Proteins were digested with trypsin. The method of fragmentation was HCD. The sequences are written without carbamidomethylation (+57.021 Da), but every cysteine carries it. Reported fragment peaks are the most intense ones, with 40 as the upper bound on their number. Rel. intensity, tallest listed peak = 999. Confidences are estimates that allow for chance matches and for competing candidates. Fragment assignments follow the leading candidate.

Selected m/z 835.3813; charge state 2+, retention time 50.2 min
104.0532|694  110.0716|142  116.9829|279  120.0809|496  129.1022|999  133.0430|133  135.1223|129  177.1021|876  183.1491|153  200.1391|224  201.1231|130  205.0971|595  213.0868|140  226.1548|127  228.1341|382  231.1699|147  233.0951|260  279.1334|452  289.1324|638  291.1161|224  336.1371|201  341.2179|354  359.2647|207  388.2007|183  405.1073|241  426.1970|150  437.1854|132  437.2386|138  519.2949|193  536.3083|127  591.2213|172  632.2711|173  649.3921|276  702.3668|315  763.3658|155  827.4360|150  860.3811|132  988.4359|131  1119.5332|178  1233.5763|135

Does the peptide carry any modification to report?
No reportable modification.

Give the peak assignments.
imm. M (104.0532), imm. F (120.0809), imm. C(cam) (133.0430), a2 (177.1021), b2 (205.0971), y2 (231.1699), b3 (336.1371), y3 (359.2647), internal-CKV (388.2007), internal-DEC (405.1073), b4 (437.1854), y4 (519.2949), b6-17 (591.2213), y6 (763.3658), y10 (1119.5332), y11 (1233.5763)

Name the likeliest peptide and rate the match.
1. GFMTNGADIDECKVI | 99%

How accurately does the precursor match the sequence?
Error -0.4 ppm vs. calculated m/z 835.3816.

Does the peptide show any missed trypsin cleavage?
1, on the C-terminal side of K13.

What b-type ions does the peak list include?
b2, b3 and b4.